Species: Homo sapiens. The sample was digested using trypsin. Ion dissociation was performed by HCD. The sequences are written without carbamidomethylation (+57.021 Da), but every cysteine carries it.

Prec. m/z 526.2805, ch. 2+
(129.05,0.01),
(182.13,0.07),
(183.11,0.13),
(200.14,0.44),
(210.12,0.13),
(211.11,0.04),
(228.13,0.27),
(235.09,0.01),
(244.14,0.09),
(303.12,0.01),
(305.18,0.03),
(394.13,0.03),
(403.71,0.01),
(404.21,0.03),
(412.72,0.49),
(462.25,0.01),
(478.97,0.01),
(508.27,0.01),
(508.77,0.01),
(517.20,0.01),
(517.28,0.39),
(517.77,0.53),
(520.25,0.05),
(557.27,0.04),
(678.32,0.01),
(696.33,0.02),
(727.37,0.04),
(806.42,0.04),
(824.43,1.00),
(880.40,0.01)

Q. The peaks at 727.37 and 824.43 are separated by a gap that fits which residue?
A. That is a gap of 97.06, so it matches proline (P) (residue mass 97.05).

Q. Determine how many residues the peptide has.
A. 10 residues in total.

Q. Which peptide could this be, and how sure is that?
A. QVPGLHN[Deamidated]GTK
Match confidence: secure

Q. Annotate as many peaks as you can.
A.
* 305.18 = y3 +GTK
* 557.27 = y5 +HN[Deamidated]
* 727.37 = y7 +GL
* 824.43 = y8 +P
* 412.72 = y8++
* 462.25 = y9++ +V
* 228.13 = b2 +QV
* 806.42 = y8-H2O
* 403.71 = y8-H2O++
* 210.12 = b2-H2O
* 211.11 = b2-NH3
* 200.14 = a2
* 517.28 = precursor-H2O++
* 517.77 = precursor-NH3++
* 520.25 = int PGLHN[Deamidated]

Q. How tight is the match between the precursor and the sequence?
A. Taking 526.2802 as the calculated m/z, the error equals +0.6 ppm.

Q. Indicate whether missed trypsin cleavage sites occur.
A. No.

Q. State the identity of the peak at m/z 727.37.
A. The signal at m/z 727.37 corresponds to y7, namely the last 7 residues (GLHNGTK), charge 1+.